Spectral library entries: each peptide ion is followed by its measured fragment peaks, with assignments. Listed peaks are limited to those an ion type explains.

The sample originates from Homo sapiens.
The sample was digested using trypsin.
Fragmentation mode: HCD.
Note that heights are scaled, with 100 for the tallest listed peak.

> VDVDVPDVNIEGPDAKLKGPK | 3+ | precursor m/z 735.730
- 102.056; 13 [imm(E)]
- 129.102; 94 [y1-H2O]
- 130.086; 14 [y1-NH3]
- 147.113; 22 [y1]
- 187.108; 64 [a2]
- 215.103; 100 [b2]
- 244.165; 14 [y2]
- 301.187; 26 [y3]
- 312.155; 27 [int. DVP]
- 314.171; 17 [b3]
- 330.129; 35 [int. DVD]
- 426.198; 44 [int. PDVN]
- 429.198; 40 [b4]
- 539.283; 14 [int. PDVNI]
- 741.498; 14 [y7]
- 839.465; 23 [y16++]
- 839.965; 30 [y16++ iso1]
- 953.586; 14 [y9]
- 1010.600; 34 [y10]
- 1139.645; 28 [y11]
Est. probability: 0.99